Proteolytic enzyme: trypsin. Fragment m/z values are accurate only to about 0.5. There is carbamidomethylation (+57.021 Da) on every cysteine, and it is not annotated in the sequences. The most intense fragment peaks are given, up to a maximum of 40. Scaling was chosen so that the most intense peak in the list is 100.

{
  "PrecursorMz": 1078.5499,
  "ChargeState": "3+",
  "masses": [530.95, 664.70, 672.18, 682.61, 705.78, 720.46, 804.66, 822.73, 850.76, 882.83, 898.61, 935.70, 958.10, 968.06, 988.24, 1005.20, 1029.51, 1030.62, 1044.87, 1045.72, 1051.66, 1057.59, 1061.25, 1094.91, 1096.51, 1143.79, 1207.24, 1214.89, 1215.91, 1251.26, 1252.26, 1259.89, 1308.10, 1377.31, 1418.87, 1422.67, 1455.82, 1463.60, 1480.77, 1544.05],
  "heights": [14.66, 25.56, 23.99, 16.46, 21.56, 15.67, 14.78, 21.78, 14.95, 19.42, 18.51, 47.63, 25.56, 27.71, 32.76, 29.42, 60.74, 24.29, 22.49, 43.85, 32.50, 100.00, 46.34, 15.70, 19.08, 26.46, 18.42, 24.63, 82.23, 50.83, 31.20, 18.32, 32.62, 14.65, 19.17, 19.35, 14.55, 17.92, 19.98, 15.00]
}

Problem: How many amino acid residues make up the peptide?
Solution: The peptide is 30 residues long.

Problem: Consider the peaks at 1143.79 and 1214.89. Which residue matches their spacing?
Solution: Peak-to-peak difference 71.10; matches alanine (A), residue mass 71.04.

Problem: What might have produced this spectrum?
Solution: M[Oxidation]KDTQLAQITLTDDSTGAIANPIHLSTAYK
Estimated confidence: 0.99

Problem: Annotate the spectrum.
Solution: 682.61: y6 | 1029.51: y9 +PIH | 1143.79: y10 +N | 1214.89: y11 +A | 1455.82: y14 +GAI | 822.73: y16^2 +ST | 988.24: y19^2 +TDD | 1044.87: y20^2 +L | 1215.91: y23^2 +QIT | 1251.26: y24^2 +A | 1308.10: y25^2 +L | 1422.67: y27^2 +TQ | 1544.05: y29^2 +KD | 804.66: b7 | 1045.72: b9 +QI | 1259.89: b11 +TL | 1030.62: y9 13C

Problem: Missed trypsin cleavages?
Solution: Cleavage was missed after K2, for a total of 1.